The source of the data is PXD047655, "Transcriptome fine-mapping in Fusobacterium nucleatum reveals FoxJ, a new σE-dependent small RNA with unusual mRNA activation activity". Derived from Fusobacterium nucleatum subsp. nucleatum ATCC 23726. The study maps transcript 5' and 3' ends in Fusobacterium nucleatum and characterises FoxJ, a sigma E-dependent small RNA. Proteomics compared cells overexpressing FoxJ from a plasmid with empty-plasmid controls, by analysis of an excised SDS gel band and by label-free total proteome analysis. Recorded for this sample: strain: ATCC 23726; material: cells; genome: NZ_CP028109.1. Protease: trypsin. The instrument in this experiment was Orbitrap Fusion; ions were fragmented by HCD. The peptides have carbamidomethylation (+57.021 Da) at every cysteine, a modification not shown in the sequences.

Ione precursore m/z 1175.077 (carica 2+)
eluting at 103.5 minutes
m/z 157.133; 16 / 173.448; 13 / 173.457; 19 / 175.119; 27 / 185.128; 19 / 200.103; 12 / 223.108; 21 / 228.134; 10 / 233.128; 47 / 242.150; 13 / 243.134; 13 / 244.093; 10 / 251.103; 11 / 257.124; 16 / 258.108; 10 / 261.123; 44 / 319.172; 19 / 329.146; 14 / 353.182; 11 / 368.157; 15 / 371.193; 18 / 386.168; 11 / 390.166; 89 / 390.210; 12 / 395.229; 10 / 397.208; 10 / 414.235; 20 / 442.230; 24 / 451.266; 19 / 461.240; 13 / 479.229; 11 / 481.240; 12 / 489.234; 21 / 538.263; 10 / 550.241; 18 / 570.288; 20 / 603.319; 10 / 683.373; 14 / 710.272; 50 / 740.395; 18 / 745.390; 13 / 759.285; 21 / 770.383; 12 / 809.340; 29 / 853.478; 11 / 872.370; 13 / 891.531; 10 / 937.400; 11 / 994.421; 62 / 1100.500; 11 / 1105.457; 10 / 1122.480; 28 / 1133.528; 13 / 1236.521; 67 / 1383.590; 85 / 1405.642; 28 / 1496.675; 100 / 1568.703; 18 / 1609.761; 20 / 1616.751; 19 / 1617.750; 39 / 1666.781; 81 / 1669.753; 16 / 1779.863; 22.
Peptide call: ALEGAQLGILFNQGQVCCAGSR (secure)
Calculated monoisotopic mass: 2348.1365 Da | Bonds covered: 18 of 21 | Observed mass: 2348.139 Da | Order not shown by the fragments: A1-L2, E3-G4, G20-S21
Peak identities: 175.119 = y1; 319.172 = y3; 390.210 = y4; 550.241 = y5; 710.272 = y6; 809.340 = y7; 937.400 = y8; 994.421 = y9; 1122.480 = y10; 1236.521 = y11; 1383.590 = y12; 1496.675 = y13; 1609.761 = y14; 1666.781 = y15; 1779.863 = y16; 185.128 = b2; 371.193 = b4; 442.230 = b5; 570.288 = b6; 683.373 = b7; 740.395 = b8; 853.478 = b9; 1105.457 = y10-NH3; 353.182 = b4-H2O; 157.133 = a2; 414.235 = a5; 200.103 = AQ internal; 228.134 = QV internal; 242.150 = QL internal; 243.134 = LE internal; 257.124 = GAQ internal; 258.108 = EGA internal; 386.168 = EGAQ internal